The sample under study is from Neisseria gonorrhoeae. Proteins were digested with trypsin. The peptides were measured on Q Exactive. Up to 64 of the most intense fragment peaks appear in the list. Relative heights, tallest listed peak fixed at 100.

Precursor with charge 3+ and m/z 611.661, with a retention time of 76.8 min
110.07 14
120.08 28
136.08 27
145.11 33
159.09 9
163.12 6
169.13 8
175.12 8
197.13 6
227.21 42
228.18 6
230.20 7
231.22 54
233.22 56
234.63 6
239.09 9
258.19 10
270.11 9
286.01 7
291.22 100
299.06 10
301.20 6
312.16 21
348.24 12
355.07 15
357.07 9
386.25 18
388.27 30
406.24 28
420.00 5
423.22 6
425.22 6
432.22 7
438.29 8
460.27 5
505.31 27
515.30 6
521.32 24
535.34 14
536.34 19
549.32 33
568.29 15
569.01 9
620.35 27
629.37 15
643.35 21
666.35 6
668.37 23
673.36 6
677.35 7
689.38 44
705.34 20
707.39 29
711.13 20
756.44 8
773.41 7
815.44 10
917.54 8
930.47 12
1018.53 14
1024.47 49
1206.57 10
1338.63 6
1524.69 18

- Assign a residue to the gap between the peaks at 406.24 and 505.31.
  Between the peaks lies a gap of 99.07, matching valine (V), for which the residue mass is 99.07.

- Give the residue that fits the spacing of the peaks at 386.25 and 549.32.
  The gap amounts to 163.07; the matching residue is tyrosine (Y) at residue mass 163.06.

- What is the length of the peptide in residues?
  The peptide is 14 residues long.

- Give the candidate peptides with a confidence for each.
  [iTRAQ4plex]-IAGYASPVDFYVDK[iTRAQ4plex]
Assignment confidence: very high, 99%

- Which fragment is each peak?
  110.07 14 unknown
120.08 28 imm(F)
136.08 27 imm(Y)
145.11 33 tag ion
159.09 9 unknown
163.12 6 unknown
169.13 8 unknown
175.12 8 unknown
197.13 6 unknown
227.21 42 unknown
228.18 6 unknown
230.20 7 a1
231.22 54 unknown
233.22 56 unknown
234.63 6 unknown
239.09 9 unknown
258.19 10 b1
270.11 9 unknown
286.01 7 unknown
291.22 100 y1
299.06 10 unknown
301.20 6 unknown
312.16 21 int(PVD)
348.24 12 unknown
355.07 15 unknown
357.07 9 unknown
386.25 18 b3
388.27 30 unknown
406.24 28 y2
420.00 5 unknown
423.22 6 unknown
425.22 6 unknown
432.22 7 unknown
438.29 8 unknown
460.27 5 unknown
505.31 27 y3
515.30 6 unknown
521.32 24 a4
535.34 14 unknown
536.34 19 unknown
549.32 33 b4
568.29 15 unknown
569.01 9 unknown
620.35 27 b5
629.37 15 unknown
643.35 21 unknown
666.35 6 unknown
668.37 23 y4
673.36 6 unknown
677.35 7 unknown
689.38 44 b6-H2O
705.34 20 unknown
707.39 29 b6
711.13 20 unknown
756.44 8 unknown
773.41 7 unknown
815.44 10 y5
917.54 8 unknown
930.47 12 y6
1018.53 14 b9
1024.47 49 unknown
1206.57 10 unknown
1338.63 6 unknown
1524.69 18 unknown

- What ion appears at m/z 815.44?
  m/z 815.44 is y5: the last 5 residues (FYVDK), charge 1+.

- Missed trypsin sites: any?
  Zero.

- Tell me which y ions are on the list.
  y1, y2, y3, y4, y5 and y6.